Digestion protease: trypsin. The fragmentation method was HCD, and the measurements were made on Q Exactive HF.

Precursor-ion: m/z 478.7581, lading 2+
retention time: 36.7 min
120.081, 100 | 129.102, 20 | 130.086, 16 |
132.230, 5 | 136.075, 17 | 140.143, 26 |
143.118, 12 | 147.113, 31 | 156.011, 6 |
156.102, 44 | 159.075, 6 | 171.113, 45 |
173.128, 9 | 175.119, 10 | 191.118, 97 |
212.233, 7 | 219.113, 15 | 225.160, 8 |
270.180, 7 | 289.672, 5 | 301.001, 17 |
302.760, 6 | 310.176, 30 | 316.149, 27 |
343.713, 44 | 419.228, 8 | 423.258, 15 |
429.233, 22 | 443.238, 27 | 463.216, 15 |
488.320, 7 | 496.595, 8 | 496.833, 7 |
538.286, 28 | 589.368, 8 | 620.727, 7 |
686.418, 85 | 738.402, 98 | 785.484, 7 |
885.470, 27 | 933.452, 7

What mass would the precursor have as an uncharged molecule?
955.502 Da, the result of (m/z minus 1.00728) times 2.

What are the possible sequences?
* AFK[Lactyl]DIYK (prob. 90%)

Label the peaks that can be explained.
y1 = 147.113 | y2 = 310.176 | y3 = 423.258 | y4 = 538.286 | y5 = 738.402 | y6 = 885.470 | y6++ = 443.238 | b2 = 219.113 | b3 = 419.228 | y1-H2O = 129.102 | y1-NH3 = 130.086 | a2 = 191.118 | int. K[Lactyl]D = 316.149 | int. K[Lactyl]DI = 429.233 | int. FK[Lactyl]D = 463.216 | imm F = 120.081 | imm Y = 136.075